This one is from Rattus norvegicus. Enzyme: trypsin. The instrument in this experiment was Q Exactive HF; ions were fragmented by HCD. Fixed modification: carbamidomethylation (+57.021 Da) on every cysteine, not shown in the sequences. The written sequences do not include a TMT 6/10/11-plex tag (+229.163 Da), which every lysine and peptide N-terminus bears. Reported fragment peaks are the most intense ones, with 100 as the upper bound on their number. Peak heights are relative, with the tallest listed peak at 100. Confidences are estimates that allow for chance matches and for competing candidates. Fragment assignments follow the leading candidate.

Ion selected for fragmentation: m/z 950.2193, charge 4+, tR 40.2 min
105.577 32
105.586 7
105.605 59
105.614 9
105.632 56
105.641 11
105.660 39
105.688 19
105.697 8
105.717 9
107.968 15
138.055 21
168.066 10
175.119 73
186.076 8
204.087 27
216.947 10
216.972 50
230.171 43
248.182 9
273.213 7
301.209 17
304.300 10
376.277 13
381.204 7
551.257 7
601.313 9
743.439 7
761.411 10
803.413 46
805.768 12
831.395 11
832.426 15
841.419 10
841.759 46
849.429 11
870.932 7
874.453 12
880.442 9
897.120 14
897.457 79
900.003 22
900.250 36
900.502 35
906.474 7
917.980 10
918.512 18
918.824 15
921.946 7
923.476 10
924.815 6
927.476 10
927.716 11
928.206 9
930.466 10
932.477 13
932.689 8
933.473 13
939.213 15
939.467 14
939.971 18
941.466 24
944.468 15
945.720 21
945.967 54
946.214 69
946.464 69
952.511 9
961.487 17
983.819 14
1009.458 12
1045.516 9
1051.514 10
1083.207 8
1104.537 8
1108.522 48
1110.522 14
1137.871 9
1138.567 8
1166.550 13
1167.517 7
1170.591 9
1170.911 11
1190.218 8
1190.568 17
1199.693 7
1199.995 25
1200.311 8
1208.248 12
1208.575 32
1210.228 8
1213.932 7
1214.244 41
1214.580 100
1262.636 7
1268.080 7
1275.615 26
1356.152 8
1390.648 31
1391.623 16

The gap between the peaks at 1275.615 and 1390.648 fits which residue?
The gap equals 115.033 and corresponds to aspartate (D), which has a residue mass of 115.027.

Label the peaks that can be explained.
y1 +R = 175.119; y4 +FND = 551.257; y7 +GQL = 849.429; y8 +C = 1009.458; y9 +V = 1108.522; y12^2 +KCD = 870.932; y13^2 +F = 944.468; y15^3 +KY = 803.413; y16^3 +D = 841.759; y19^3 +QAD = 946.464; y27^3 = 1166.550; b1 +A = 301.209; b7 = 761.411; b8 +A = 832.426; b9 +E = 961.487; b12 +QAD = 1275.615; b13 +D = 1390.648; b14^2 +K = 874.453; b17^3 +YFK = 805.768; b19^3 +CD = 897.457; b20^3 +V = 930.466; b21^3 +C = 983.819; b23^3 +GQ = 1045.516; b24^3 +L = 1083.207; b27^3 +FND = 1208.575; y7-H2O = 831.395; a1 = 273.213; p-H2O^4 = 945.720; p-NH3^4 = 945.967; tag ion = 230.171; p-NH3^4+i = 946.214

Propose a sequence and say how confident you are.
1. ASTSAGGAEQADDKYFKCDVCGQLFNDR (almost certain, 99%)

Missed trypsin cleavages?
Missed cleavage count: 2; located after K14 and K17.

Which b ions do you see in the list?
b1, b7, b8, b9, b12, b13, b14, b17, b19, b20, b21, b23, b24 and b27.

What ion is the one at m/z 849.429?
m/z 849.429 represents y7, namely the last 7 residues (GQLFNDR), charge 1+.

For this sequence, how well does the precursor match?
Error +2.3 ppm vs. calculated m/z 950.2171.